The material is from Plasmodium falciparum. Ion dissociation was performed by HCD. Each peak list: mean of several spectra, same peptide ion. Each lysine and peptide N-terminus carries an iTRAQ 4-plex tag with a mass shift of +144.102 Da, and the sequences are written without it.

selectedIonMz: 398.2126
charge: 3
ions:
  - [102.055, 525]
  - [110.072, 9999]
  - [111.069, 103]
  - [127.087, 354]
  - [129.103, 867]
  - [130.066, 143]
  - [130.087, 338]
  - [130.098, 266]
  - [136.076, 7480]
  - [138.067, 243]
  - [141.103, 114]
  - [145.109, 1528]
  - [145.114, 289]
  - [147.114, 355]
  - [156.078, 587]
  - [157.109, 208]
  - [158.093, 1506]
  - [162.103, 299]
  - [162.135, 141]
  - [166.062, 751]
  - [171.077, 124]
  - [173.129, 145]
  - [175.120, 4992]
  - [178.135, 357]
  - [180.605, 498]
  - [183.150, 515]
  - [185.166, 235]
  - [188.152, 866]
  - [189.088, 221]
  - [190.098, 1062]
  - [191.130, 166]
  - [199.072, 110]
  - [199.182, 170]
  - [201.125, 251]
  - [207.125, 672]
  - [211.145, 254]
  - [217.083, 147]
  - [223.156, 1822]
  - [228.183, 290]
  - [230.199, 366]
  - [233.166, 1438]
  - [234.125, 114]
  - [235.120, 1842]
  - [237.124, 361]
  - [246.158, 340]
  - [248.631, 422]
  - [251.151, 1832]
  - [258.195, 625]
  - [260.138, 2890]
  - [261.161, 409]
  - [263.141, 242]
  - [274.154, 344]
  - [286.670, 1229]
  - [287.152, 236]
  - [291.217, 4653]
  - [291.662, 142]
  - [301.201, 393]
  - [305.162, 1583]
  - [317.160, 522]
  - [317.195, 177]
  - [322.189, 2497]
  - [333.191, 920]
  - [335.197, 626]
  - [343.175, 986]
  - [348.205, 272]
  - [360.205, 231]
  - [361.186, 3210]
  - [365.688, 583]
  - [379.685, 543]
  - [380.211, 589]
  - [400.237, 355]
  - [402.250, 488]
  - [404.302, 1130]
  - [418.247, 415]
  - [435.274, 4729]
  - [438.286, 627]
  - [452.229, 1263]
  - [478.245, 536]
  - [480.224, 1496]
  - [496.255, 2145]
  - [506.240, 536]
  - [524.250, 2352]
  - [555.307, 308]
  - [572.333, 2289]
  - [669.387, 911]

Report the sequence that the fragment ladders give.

The precursor sits at m/z 398.2126 with charge 3+, so the neutral mass is 1191.616 Da.

y fragments, read from the C-terminus, starting with one water and one proton (19.018):
y1 175.120: +156.102 = R
y2 322.189: +147.069 = F
y3 435.274: +113.085 = L/I
y4 572.333: +137.059 = H
y5 669.387: +97.054 = P
Delta (MH+ - last y): 523.24 = unidentified residues

b ladder from the N-terminus, baseline proton = 1.007:
b1 260.138: +259.131 = D with the terminal +144.10
b2 361.186: +101.048 = T
b3 524.250: +163.064 = Y

Match: DTYPHLFR, calculated mass 1191.616 Da. Caveat: nothing in these steps tells L from I.

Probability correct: 99%
Fragment matches: imm(H) = 110.07 | imm(Y) = 136.08 | intact tag = 145.11 | y1-H2O = 157.11 | y1-NH3 = 158.09 | y1 = 175.12 | internal PH-CO = 207.13 | internal HL-CO = 223.16 | internal LF-CO = 233.17 | internal PH = 235.12 | internal HL = 251.15 | b1 = 260.14 | internal LF = 261.16 | y4^2 = 286.67 | y2-NH3 = 305.16 | y2 = 322.19 | a2 = 333.19 | y5^2 = 335.20 | b2-H2O = 343.18 | internal PHL = 348.21 | b2 = 361.19 | b5^2 = 379.69 | y3-NH3 = 418.25 | y3 = 435.27 | a3 = 496.26 | b3-H2O = 506.24 | b3 = 524.25 | y4-NH3 = 555.31 | y4 = 572.33 | y5 = 669.39